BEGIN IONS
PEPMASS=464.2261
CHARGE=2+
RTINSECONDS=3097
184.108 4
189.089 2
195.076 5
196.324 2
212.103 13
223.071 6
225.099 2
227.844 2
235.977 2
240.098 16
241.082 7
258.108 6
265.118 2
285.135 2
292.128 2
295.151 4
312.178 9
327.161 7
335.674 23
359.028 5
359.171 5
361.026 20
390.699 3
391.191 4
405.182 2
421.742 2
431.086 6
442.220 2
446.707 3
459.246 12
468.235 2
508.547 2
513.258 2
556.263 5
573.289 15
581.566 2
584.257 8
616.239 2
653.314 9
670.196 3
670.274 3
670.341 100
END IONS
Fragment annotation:
| m/z | ion |
|---|---|
| 670.341 | y_5 |
| 335.674 | y_5²⁺ |
| 240.098 | b_2-H2O |
| 573.289 | y_4 |
| 212.103 | int PN |
| 459.246 | y_3 |
| 312.178 | y_2 |
| 653.314 | y_5-NH3 |
| 241.082 | b_2-NH3 |
| 258.108 | b_2 |
| 359.171 | int PNF |
| 556.263 | y_4-NH3 |
| 295.151 | y_2-NH3 |
| 184.108 | int PN-CO |
| 391.191 | y_6-NH3²⁺ |
| 442.220 | y_3-NH3 |
| 285.135 | int FH |
Putative IDs:
#1 EQPNFHR - 0.98
Error: +1.9 ppm; Intensity explained: 71%; Backbone bonds with an ion: 4 of 6; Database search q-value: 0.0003; Protein: Light-independent protochlorophyllide reductase subunit N (bchN, Q9F716); Location: 332-338; Observed mass: 926.438 Da; Termini: one end was not made by the enzyme

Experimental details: Sample: Chlorobaculum tepidum TLS. Conditions of this sample: material: whole cell lysate; time: 40 hours post incubation. The enzyme used for digestion was trypsin. The technique used to fragment the peptides was HCD.